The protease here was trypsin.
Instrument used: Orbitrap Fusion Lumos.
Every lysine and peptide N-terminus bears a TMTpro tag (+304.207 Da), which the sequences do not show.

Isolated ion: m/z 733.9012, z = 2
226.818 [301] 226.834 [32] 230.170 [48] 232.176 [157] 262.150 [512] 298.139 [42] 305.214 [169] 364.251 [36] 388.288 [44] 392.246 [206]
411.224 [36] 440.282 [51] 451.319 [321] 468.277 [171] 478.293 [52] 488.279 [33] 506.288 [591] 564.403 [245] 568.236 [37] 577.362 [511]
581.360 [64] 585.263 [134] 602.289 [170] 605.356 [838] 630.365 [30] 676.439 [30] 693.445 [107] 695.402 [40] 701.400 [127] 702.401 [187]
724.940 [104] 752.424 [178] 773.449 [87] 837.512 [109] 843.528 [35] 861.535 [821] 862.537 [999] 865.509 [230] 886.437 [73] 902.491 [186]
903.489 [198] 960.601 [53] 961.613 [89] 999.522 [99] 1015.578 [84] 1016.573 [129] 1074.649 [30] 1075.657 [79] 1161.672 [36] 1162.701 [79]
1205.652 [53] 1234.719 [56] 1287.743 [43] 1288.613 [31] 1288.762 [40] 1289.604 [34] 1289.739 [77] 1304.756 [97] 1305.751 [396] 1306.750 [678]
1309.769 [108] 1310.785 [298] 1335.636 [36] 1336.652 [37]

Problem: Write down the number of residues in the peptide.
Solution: 10 amino acid residues.

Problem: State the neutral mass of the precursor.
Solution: Mass (neutral) 1465.788 Da, computed as (m/z − 1.00728) × 2.

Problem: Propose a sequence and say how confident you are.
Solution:
  YLNGIPQDSR [99%]

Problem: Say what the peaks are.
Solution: 262.150 -> y2; 602.289 -> y5; 886.437 -> y8; 999.522 -> y9; 468.277 -> b1; 581.360 -> b2; 695.402 -> b3; 752.424 -> b4; 865.509 -> b5; 1205.652 -> b8; 585.263 -> y5-NH3; 440.282 -> a1; 837.512 -> a5; 305.214 -> whole tag
Another precursor seems to contribute: SNVPAELK, charge 2, m/z 733.45; its peaks: 451.319 -> y1; 506.288 -> b2; 564.403 -> y2; 605.356 -> b3; 693.445 -> y3; 773.449 -> b5; 861.535 -> y5; 902.491 -> b6; 960.601 -> y6; 1015.578 -> b7; 1074.649 -> y7